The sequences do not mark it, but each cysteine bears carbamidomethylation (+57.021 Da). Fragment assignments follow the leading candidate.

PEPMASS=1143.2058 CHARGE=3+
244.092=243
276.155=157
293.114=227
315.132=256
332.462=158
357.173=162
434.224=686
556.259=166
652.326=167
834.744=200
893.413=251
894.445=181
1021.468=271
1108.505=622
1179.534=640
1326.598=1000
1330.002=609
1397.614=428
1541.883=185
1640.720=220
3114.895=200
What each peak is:
- y2, 276.16
- y4, 434.22
- y7, 893.41
- y8, 1021.47
- y9, 1108.51
- y10, 1179.53
- y11, 1326.60
- y14, 1640.72
- b3, 315.13
- b6, 556.26
- b7-NH3, 652.33
- int(NE), 244.09
- int(YE), 293.11
- int(NEL), 357.17
Possible identities:
1) ANELAGIAAEDVDIYEINEAFASQCLWSAEK - 0.90
Chemical formula: C150H227N37O53S; Calculated mass: 3426.5926 Da; Precursor mass error: +0.9 ppm; Intensity explained: 72%; Backbone bonds with an ion: 10 of 30; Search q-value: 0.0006; From protein: 3-ketoacyl-CoA thiolase (BJF96_g2955, A0A2J8E927); Residues: 323-353; Measured neutral mass: 3426.596 Da

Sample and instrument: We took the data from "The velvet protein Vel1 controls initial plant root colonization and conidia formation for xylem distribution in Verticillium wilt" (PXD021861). The sample was sourced from Verticillium dahliae JR2. Sample details: strain: JR2; material: mycelium; medium: potato dextrose medium; time: 72 h growth; extract: GFP-Trap affinity pull-down. The protease here was trypsin. Measurements were performed with Q Exactive HF as the instrument. Processing: isotope clusters collapsed and converted to charge 1; other peaks left as measured.